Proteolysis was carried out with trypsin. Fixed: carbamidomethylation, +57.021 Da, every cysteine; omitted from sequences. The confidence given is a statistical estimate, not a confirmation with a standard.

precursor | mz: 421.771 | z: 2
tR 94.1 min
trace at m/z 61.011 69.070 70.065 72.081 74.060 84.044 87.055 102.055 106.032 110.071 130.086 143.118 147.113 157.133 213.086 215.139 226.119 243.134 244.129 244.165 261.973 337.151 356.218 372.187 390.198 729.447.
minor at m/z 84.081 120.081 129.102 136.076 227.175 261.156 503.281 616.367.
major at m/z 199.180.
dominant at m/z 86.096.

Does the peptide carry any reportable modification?
No, none.

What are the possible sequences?
  IIILENK - 99%

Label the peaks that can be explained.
[(147.113, "y1"), (261.156, "y2"), (390.198, "y3"), (503.281, "y4"), (616.367, "y5"), (729.447, "y6"), (227.175, "b2"), (129.102, "y1-H2O"), (130.086, "y1-NH3"), (244.129, "y2-NH3"), (372.187, "y3-H2O"), (199.180, "a2"), (215.139, "int LE-CO"), (243.134, "int LE"), (356.218, "int ILE"), (84.044, "Imm-E-H2O"), (84.081, "Imm-K-NH3"), (86.096, "Imm-L/I"), (87.055, "Imm-N"), (102.055, "Imm-E")]

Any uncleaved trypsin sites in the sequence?
Zero missed sites.

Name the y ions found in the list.
y1, y2, y3, y4, y5 and y6.